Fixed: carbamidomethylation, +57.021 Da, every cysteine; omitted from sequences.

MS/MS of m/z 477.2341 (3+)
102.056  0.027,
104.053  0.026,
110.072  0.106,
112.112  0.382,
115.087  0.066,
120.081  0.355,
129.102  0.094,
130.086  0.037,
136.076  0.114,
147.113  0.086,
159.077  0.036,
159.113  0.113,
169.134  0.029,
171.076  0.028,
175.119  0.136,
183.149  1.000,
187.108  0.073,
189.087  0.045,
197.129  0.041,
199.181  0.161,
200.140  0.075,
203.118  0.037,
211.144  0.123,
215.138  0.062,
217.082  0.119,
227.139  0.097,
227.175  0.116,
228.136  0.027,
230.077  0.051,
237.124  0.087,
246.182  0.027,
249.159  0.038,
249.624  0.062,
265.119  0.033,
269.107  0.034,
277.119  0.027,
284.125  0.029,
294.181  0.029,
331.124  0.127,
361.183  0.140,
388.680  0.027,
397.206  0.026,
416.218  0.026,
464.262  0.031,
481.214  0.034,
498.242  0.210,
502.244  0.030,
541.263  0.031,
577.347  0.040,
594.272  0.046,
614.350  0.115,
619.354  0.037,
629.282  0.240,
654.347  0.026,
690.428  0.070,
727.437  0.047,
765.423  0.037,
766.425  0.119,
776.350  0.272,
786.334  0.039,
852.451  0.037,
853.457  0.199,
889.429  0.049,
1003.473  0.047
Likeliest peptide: (+26)-AITDNLFMHGER
Assignment confidence: probable, 85%
Modifications: an acetaldehyde adduct on the N-terminus
Monoisotopic mass: 1428.6820 Da
Precursor mass error: -1.1 ppm
Intensity explained: 58%
Bond coverage: 8 of 11
Neutral mass: 1428.680 Da
Peak identities:
102.056: immonium E
104.053: immonium M
110.072: immonium H
120.081: immonium F
175.119: y1+
183.149: a2+
189.087: int(TD-CO)
197.129: int(IT-H2O)
200.140: int(NL-CO)
211.144: b2+
215.138: int(IT)
217.082: int(TD)
228.136: int(NL)
230.077: int(DN)
249.624: y4++
269.107: int(MH)
294.181: b3-H2O+
331.124: int(TDN)
361.183: y3+
388.680: y6++
481.214: y4-NH3+
498.242: y4+
502.244: y8++
541.263: b5+
629.282: y5+
654.347: b6+
776.350: y6+
889.429: y7+
1003.473: y8+

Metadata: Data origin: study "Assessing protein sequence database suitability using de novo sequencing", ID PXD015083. Conditions of this sample: organism: Leucoraja erinacea (little skate); material: ampullae of Lorenzini hydrogel; extract: tryptic digest, MCX solid phase extraction. Cleaved with trypsin. Frag. method: HCD.